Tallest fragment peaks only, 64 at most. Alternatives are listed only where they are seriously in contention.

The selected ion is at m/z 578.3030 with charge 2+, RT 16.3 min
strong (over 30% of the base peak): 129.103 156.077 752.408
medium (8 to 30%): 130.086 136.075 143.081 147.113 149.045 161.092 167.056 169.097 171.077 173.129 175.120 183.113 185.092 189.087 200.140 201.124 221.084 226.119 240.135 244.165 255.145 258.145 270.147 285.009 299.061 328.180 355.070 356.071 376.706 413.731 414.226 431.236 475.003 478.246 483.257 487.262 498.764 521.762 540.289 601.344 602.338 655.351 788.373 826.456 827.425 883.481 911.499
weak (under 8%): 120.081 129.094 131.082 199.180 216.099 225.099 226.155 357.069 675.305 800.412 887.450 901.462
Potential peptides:
1) ISGASEKDIVH	0.99
Mass error: -1.5 ppm
Bonds covered: 8 of 10
Species: Mus musculus
Assigned peaks:
y1	156.077
a2	173.129
b2-18	183.113
b2	201.124
int. SGA	216.099
b3-18	240.135
y2	255.145
b3	258.145
y9^2	478.246
y4	483.257
y10^2	521.762
b8	788.373
y7	827.425
b9	901.462

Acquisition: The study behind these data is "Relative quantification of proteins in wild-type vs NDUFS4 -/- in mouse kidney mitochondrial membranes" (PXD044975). Derived from Mus musculus. Kidney mitochondrial membranes (20 µg) digested with trypsin in 0.5% deoxycholate for 48 h; deoxycholate removed by ethyl acetate extraction; nano C18 reverse-phase LC, 84 min gradient; Q Exactive Plus, HCD top-10 DDA, label-free. Sample conditions: material: kidney mitochondrial membranes; genotype: Ndufs4 knockout (-/-); health: Leigh syndrome model; time: age 4-5 weeks. enzyme=trypsin. Fragmentation used: HCD.